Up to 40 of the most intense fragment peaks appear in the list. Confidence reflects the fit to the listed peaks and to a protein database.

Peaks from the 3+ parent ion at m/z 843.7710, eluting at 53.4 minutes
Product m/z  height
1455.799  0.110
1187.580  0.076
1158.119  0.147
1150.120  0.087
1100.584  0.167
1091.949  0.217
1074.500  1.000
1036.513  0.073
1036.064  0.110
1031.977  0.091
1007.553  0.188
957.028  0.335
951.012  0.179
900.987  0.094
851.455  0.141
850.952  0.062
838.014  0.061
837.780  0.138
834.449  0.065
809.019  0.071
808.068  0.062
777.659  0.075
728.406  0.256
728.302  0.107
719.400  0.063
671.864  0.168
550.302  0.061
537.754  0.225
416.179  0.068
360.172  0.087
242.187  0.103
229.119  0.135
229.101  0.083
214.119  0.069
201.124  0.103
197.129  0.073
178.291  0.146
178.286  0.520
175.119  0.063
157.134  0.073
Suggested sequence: RVNDKELMITAALPGSGEWGTQR (toss-up)
Annotated peaks: 175.119 [y1]; 537.754 [y10^2]; 550.302 [b9^2]; 671.864 [b12^2]; 719.400 [b13-H2O^2]; 728.406 [b13^2]; 1074.500 [y10]; 1187.580 [y11]; 1455.799 [b13]

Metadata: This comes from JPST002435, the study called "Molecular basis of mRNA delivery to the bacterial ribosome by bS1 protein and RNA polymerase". Biological source: Escherichia coli. Conditions of this sample: fraction: peptide SEC fraction 8. The peptides result from digestion with trypsin. Instrument and fragmentation method: Orbitrap Fusion Lumos, HCD.